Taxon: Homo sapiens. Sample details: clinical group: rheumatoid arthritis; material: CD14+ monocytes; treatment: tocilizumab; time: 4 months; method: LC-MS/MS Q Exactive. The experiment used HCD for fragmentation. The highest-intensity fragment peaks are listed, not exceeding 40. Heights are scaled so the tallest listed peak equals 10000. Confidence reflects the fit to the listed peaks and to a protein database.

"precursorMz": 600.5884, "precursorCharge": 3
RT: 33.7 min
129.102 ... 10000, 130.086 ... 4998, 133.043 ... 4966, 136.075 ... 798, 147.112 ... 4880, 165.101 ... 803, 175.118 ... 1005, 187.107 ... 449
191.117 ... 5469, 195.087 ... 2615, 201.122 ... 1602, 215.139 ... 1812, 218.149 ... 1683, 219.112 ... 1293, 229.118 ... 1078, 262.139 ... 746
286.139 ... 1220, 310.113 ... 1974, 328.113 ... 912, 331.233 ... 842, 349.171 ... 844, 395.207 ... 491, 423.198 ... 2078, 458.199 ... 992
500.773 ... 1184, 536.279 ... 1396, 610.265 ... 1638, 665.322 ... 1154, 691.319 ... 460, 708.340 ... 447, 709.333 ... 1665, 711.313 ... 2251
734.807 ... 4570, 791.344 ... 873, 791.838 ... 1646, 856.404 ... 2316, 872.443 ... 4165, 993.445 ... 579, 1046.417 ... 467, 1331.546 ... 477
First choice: AFC(cam)PDDTHFVSSSSDK (0.99)
Molecular formula: C76H110N20O29S
Theoretical neutral mass: 1798.7468 Da
Precursor error: -1.9 ppm
Intensity explained: 54%
Bond coverage: 8 of 15
Peaks accounted for:
147.11  y1
262.14  y2
349.17  y3
610.27  y6
709.33  y7
856.40  y8
711.31  y13++
219.11  b2
129.10  y1-H2O
130.09  y1-NH3
691.32  y7-H2O
191.12  a2
328.11  PDD internal
133.04  immonium C(cam)